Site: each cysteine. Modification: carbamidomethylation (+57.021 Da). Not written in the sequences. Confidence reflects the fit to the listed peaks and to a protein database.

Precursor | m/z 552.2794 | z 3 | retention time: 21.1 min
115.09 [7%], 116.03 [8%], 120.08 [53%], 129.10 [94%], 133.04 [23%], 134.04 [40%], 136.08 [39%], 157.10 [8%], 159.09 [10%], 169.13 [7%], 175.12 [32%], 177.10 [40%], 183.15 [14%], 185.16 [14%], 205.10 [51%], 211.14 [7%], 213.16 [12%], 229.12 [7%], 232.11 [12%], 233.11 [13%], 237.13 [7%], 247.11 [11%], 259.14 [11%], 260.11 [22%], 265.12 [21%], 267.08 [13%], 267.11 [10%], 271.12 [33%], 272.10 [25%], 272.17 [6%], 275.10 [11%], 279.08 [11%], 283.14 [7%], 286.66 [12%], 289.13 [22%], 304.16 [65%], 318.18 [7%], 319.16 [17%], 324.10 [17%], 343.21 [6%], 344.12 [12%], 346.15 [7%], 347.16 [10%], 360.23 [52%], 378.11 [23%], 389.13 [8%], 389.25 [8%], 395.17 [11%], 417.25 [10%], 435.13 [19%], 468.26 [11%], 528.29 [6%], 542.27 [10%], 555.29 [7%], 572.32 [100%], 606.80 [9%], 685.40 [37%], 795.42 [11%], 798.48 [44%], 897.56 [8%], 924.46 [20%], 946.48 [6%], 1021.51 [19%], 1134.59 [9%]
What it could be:
  CKPVNTFVHEPLVD	0.70
Precursor neutral mass: 1653.816 Da
Fragment matches:
115.09 [7%] n/a, 116.03 [8%] y1-H2O, 120.08 [53%] imm F, 129.10 [94%] n/a, 133.04 [23%] a1, 134.04 [40%] y1, 136.08 [39%] n/a, 157.10 [8%] n/a, 159.09 [10%] n/a, 169.13 [7%] n/a, 175.12 [32%] n/a, 177.10 [40%] n/a, 183.15 [14%] n/a, 185.16 [14%] n/a, 205.10 [51%] n/a, 211.14 [7%] n/a, 213.16 [12%] n/a, 229.12 [7%] n/a, 232.11 [12%] n/a, 233.11 [13%] y2, 237.13 [7%] n/a, 247.11 [11%] n/a, 259.14 [11%] n/a, 260.11 [22%] n/a, 265.12 [21%] n/a, 267.08 [13%] n/a, 267.11 [10%] n/a, 271.12 [33%] b2-H2O, 272.10 [25%] b2-NH3, 272.17 [6%] n/a, 275.10 [11%] n/a, 279.08 [11%] n/a, 283.14 [7%] n/a, 286.66 [12%] n/a, 289.13 [22%] b2, 304.16 [65%] n/a, 318.18 [7%] n/a, 319.16 [17%] n/a, 324.10 [17%] n/a, 343.21 [6%] n/a, 344.12 [12%] n/a, 346.15 [7%] n/a, 347.16 [10%] n/a, 360.23 [52%] n/a, 378.11 [23%] n/a, 389.13 [8%] n/a, 389.25 [8%] n/a, 395.17 [11%] n/a, 417.25 [10%] n/a, 435.13 [19%] n/a, 468.26 [11%] n/a, 528.29 [6%] n/a, 542.27 [10%] b9 2+, 555.29 [7%] n/a, 572.32 [100%] n/a, 606.80 [9%] b10 2+, 685.40 [37%] n/a, 795.42 [11%] n/a, 798.48 [44%] n/a, 897.56 [8%] n/a, 924.46 [20%] n/a, 946.48 [6%] b8, 1021.51 [19%] n/a, 1134.59 [9%] n/a

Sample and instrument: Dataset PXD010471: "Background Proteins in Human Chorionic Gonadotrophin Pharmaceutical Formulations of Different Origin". The specimen is from Homo sapiens. Formulations dissolved in 50 mM TEAB, reduced with DTT, alkylated with iodoacetamide, trypsin-digested overnight; LC-MS/MS on a Q Exactive. The proteins underwent trypsin digestion. Fragmentation was carried out by HCD, with Q Exactive as the instrument.